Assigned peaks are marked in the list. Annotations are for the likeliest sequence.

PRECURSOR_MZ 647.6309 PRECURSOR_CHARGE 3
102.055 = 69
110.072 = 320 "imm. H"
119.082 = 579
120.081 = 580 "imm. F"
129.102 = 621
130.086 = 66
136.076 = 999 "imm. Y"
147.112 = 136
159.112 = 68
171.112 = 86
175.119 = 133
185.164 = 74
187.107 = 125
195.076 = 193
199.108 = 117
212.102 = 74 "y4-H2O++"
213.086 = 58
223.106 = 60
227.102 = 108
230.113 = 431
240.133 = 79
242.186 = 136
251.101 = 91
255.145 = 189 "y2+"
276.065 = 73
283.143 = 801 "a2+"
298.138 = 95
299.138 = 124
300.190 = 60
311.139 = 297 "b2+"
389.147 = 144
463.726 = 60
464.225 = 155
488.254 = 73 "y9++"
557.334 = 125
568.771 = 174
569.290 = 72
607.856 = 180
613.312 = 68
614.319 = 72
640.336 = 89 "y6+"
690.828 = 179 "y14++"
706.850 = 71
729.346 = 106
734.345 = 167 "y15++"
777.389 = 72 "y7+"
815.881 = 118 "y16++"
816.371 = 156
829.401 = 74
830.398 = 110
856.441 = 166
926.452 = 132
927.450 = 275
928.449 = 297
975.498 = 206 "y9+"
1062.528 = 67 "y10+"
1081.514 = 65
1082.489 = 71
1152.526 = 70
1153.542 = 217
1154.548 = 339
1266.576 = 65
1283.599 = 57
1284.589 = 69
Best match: FYYSSGSSSPTHAKS(+27.99)AHV
Reliability: 20%
Competing matches: FYYSSGSSSPTHAK(+27.99)SAHV (20%); other (60%)
The site of the modification is ambiguous.

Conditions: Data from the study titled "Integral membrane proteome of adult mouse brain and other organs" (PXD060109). The sample analysed here came from Mus musculus. The sample: genotype: wild type; material: forebrain; extract: integral membrane fraction (carbonate-extracted); time: adult. Cleavage enzyme: trypsin.